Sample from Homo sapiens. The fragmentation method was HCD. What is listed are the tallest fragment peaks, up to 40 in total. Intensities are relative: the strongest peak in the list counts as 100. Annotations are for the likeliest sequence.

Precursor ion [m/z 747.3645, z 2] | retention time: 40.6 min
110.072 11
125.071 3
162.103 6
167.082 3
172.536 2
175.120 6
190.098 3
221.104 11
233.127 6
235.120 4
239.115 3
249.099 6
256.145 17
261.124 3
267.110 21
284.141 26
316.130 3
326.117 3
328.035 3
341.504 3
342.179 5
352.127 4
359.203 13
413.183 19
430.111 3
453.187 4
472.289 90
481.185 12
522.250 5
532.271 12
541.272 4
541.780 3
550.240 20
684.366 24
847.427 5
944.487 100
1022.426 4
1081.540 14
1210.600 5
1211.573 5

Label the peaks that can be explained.
175.120 y1 | 359.203 y3 | 472.289 y4 | 684.366 y6 | 847.427 y7 | 944.487 y8 | 1081.540 y9 | 541.272 y9^2 | 1210.600 y10 | 284.141 b2 | 413.183 b3 | 550.240 b4 | 1022.426 b8 | 342.179 y3-17 | 532.271 y9-18^2 | 256.145 a2 | 233.127 int(PY-28) | 235.120 int(HP) | 239.115 int(EH-28) | 249.099 int(EH-18) | 261.124 int(PY) | 267.110 int(EH) | 316.130 int(WE) | 453.187 int(WEH) | 110.072 imm. H

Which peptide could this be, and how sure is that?
PWEHPYPDLPSR [almost certain, 99%]

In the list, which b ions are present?
b2, b3, b4 and b8.

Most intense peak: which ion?
At m/z 944.487 the ion is y8, which denotes the last 8 residues (PYPDLPSR), charge 1+.

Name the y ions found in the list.
y1, y3, y4, y6, y7, y8, y9 and y10.

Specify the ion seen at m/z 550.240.
Peak m/z 550.240 -> b4: the first 4 residues (PWEH), charge 1+.